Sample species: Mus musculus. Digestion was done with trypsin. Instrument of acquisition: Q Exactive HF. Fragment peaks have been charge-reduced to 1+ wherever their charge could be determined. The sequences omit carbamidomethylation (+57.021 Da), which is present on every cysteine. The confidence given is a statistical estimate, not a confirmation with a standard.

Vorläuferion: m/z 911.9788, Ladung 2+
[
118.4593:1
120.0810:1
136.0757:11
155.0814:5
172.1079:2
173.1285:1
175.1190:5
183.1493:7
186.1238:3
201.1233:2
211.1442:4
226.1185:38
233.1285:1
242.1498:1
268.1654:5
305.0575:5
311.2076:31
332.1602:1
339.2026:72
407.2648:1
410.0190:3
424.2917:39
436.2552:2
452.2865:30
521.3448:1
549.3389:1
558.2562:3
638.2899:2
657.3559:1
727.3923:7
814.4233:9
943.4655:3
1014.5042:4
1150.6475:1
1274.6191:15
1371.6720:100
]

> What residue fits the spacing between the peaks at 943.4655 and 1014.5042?
Peak-to-peak difference 71.0387; matches alanine (A), residue mass 71.0371.

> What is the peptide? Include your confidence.
LPGALPPYAESPPCVVR
Confidence: near certain, 99%

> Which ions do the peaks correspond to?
{"y1": 175.1190, "y6": 727.3923, "y7": 814.4233, "y8": 943.4655, "y9": 1014.5042, "y11": 1274.6191, "y12": 1371.6720, "b2": 211.1442, "b3": 268.1654, "b4": 339.2026, "b5": 452.2865, "b6": 549.3389, "a2": 183.1493, "a4": 311.2076, "a5": 424.2917, "a6": 521.3448, "internal-PG": 155.0814, "internal-PGA": 226.1185, "internal-GAL": 242.1498, "internal-PYA": 332.1602, "internal-PGALP": 436.2552, "internal-PPYAE": 558.2562, "imm(Y)": 136.0757}

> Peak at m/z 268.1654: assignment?
m/z 268.1654 is labelled b3, which refers to the first 3 residues (LPG), charge 1+.

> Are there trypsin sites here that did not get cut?
It has none.